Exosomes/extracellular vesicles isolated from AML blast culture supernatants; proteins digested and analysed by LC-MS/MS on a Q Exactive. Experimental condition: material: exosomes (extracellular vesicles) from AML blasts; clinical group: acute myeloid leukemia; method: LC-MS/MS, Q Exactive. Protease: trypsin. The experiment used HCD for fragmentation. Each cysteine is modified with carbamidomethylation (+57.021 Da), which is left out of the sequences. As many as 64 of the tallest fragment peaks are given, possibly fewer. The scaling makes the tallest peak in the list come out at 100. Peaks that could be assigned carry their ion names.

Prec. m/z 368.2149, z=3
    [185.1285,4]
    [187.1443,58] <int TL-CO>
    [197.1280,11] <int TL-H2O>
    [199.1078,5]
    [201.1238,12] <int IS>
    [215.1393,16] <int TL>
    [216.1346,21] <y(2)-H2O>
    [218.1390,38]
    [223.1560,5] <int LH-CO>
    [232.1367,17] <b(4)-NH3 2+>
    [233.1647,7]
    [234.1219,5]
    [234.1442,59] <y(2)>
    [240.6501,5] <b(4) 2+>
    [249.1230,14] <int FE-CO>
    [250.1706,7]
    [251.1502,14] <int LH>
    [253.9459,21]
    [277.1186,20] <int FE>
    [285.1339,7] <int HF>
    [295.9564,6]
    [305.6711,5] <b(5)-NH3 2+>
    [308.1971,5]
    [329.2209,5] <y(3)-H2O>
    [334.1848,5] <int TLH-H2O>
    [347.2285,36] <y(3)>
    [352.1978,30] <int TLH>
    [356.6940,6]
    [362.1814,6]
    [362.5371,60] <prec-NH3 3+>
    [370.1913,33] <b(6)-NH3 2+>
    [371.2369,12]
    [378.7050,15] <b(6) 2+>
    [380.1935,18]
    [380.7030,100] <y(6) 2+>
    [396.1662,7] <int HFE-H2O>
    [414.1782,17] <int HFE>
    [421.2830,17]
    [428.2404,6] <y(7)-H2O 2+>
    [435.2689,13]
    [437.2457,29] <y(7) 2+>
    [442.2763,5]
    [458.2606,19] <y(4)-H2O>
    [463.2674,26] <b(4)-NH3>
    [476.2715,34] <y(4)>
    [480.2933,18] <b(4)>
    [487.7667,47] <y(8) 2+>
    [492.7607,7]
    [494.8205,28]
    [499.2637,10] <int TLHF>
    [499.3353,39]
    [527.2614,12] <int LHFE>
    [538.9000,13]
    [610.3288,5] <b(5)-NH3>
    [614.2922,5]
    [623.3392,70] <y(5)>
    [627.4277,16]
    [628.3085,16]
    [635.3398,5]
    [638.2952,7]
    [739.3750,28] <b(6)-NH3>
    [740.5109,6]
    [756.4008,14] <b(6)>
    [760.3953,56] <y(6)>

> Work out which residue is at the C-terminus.
It is lysine (K).

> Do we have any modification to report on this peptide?
Modifications to report: none.

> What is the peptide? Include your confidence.
KTLHFEISK (confident, 99%)